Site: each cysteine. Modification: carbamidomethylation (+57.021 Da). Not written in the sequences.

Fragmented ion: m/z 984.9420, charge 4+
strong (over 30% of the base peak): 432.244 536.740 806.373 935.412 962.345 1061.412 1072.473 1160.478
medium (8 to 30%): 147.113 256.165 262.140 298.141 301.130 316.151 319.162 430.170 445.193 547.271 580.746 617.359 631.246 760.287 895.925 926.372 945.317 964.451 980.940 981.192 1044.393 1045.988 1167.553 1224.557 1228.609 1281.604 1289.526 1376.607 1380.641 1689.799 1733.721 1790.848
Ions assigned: 147.113 is y1+ +K, 262.140 is y2+ +D, 319.162 is y3+ +G, 432.244 is y4+ +L, 547.271 is y5+ +D, 806.373 is y7+ +MQ, 935.412 is y8+ +E, 1072.473 is y9+ +H, 536.740 is y9++, 1689.799 is y15+, 1790.848 is y16+ +T, 895.925 is y16++, 964.451 is y17++ +H, 1045.988 is y18++ +Y, 1224.557 is y21++ +DEI, 430.170 is b3+ +[+43.0058]-RDD, 631.246 is b5+ +SN, 760.287 is b6+ +E, 962.345 is b8+ +SD, 1061.412 is b9+ +V, 1160.478 is b10+ +V, 580.746 is b10++, 1289.526 is b11+ +E, 1733.721 is b15+, 1376.607 is b24++, 1167.553 is y10-H2O+, 1380.641 is y24-NH3++, 945.317 is b8-NH3+, 1044.393 is b9-NH3+, 298.141 is internal VES-H2O, 301.130 is internal YH, 316.151 is internal VES, 445.193 is internal ESLD
Possible sequences:
* [+43.0058]-RDDSNESDVVESLDEIYHTGTFAQIHEMQDLGDK - 0.99
Modifications: carbamylation on the N-terminus; Elemental formula: C164H250N46O65S; Calculated monoisotopic mass: 3935.7392 Da; Precursor mass error: -0.1 ppm; Share of listed intensity explained: 89%; Cleavages seen: 22 of 33; Taxon: Homo sapiens; Order not fixed by the main ion series: R1-D3, S4-N5, S7-D8, S12-L13, D14-E15, G20-Q24, M28-Q29

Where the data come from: Material from Homo sapiens was analysed. Sample details: clinical group: histologically normal; time: adult; material: CD4+ T cells; extract: basic reversed-phase peptide fractionation; method: basic reversed-phase fractionation, LTQ Orbitrap Elite; fraction: 01. Proteins were digested with trypsin. MS2 fragmentation method: HCD.